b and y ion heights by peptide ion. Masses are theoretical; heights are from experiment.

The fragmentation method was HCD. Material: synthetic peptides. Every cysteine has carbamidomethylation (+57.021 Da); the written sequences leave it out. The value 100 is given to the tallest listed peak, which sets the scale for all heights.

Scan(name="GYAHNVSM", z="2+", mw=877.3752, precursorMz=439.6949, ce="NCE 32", peaks=[(150.0583,100.0,"y1"),(221.0921,7.0,"b2"),(237.0903,45.0,"y2"),(429.1881,15.0,"b4"),(543.2310,31.0,"b5"),(642.2994,22.0,"b6"),(658.2977,3.0,"y6"),(729.3315,7.0,"b7")])

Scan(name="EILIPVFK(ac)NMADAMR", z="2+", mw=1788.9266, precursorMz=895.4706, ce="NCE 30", peaks=[(175.1190,3.0,"y1"),(243.1339,50.0,"b2"),(356.2180,57.0,"b3"),(377.1966,7.0,"y3"),(469.3021,5.0,"b4"),(492.2235,1.0,"y4"),(563.2606,5.0,"y5"),(661.3232,30.0,"y11 2+"),(694.3011,2.0,"y6"),(717.8652,4.0,"y12 2+"),(808.3440,6.0,"y7"),(978.4495,6.0,"y8"),(1125.5179,12.0,"y9"),(1224.5864,3.0,"y10"),(1321.6392,100.0,"y11"),(1434.7231,3.0,"y12"),(1547.8073,1.0,"y13")])

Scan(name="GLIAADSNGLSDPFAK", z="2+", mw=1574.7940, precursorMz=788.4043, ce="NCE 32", peaks=[(147.1128,5.0,"y1"),(171.1128,13.0,"b2"),(218.1499,11.0,"y2"),(284.1969,40.0,"b3"),(355.2340,14.0,"b4"),(365.2183,5.0,"y3"),(426.2711,4.0,"b5"),(462.2711,100.0,"y4"),(577.2980,10.0,"y5"),(611.2910,2.0,"y12 2+"),(664.3301,22.0,"y6"),(777.4141,6.0,"y7"),(799.3945,1.0,"b9"),(834.4356,19.0,"y8"),(948.4785,11.0,"y9"),(1035.5105,22.0,"y10"),(1150.5375,28.0,"y11"),(1221.5746,31.0,"y12"),(1292.6117,27.0,"y13"),(1405.6958,2.0,"y14")])

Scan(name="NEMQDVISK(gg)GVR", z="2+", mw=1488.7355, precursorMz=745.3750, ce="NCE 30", peaks=[(175.1190,19.0,"y1"),(244.0928,83.0,"b2"),(331.2088,25.0,"y3"),(375.1333,50.0,"b3"),(573.3467,13.0,"y4"),(618.2188,14.0,"b5"),(623.8323,21.0,"y10 2+"),(660.3787,71.0,"y5"),(688.3536,25.0,"y11 2+"),(717.2872,10.0,"b6"),(773.4628,73.0,"y6"),(872.5312,35.0,"y7"),(987.5582,100.0,"y8"),(1115.6167,75.0,"y9"),(1246.6572,34.0,"y10")])

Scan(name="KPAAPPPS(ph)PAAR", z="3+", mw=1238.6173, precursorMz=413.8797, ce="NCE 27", peaks=[(175.1190,1.0,"y1"),(368.2292,2.0,"b4"),(414.2459,100.0,"y4"),(465.2820,2.0,"b5")])